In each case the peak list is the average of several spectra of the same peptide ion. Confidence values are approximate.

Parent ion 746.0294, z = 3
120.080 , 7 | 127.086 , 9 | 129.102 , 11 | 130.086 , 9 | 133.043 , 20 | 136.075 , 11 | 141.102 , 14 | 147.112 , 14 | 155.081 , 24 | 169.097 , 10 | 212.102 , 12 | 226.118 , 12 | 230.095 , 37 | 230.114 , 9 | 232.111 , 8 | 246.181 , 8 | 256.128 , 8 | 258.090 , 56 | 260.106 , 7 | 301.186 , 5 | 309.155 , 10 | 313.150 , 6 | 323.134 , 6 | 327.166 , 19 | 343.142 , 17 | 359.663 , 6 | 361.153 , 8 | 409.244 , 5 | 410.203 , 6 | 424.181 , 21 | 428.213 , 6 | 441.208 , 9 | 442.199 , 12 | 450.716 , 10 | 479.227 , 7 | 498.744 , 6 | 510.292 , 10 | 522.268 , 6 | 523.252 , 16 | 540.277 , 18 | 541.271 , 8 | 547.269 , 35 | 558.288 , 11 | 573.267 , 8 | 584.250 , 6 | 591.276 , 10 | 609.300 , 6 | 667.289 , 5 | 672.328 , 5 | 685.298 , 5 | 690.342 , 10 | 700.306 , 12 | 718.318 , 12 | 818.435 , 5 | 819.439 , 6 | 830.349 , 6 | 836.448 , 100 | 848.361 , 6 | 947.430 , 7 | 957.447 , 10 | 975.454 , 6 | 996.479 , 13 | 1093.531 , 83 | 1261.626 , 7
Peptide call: QTQTVC[+57.0215]VTGPAPC[+57.0215]PTQTYVK
Probability correct: 99%
Other contenders: n/a
PTMs: carbamidomethylation on C6 and carbamidomethylation on C13 | Molecular formula: C95H154N26O32S2 | Theoretical neutral mass: 2235.0664 Da | Bond coverage: 11 of 19 | Organism: Homo sapiens
Fragment annotation: 147.112 [y1], 246.181 [y2], 409.244 [y3], 510.292 [y4], 836.448 [y7], 996.479 [y8], 498.744 [y8^2], 1093.531 [y9], 547.269 [y9^2], 1261.626 [y11], 230.114 [b2], 558.288 [b5], 718.318 [b6], 975.454 [b9], 129.102 [y1-H2O], 130.086 [y1-NH3], 818.435 [y7-H2O], 212.102 [b2-H2O], 441.208 [b4-H2O], 540.277 [b5-H2O], 700.306 [b6-H2O], 957.447 [b9-H2O], 127.086 [internal-GP-CO], 141.102 [internal-PA-CO], 155.081 [internal-GP], 169.097 [internal-PA], 226.118 [internal-GPA], 230.095 [internal-PC[+57.0215]-CO], 232.111 [internal-VC[+57.0215]-CO], 256.128 [internal-TGP], 258.090 [internal-PC[+57.0215]], 260.106 [internal-VC[+57.0215]], 309.155 [internal-PTQ-H2O], 327.166 [internal-PTQ], 343.142 [internal-TVC[+57.0215]-H2O], 361.153 [internal-TVC[+57.0215]], 428.213 [internal-PTQT], 584.250 [internal-PC[+57.0215]PTQ], 591.276 [internal-PTQTY], 685.298 [internal-PC[+57.0215]PTQT], 690.342 [internal-PTQTYV], 133.043 [Imm-C(cam)], 136.075 [Imm-Y], 541.271 [b5-H2O iso1]

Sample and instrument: Sample origin: Homo sapiens. How were the ions fragmented? By HCD.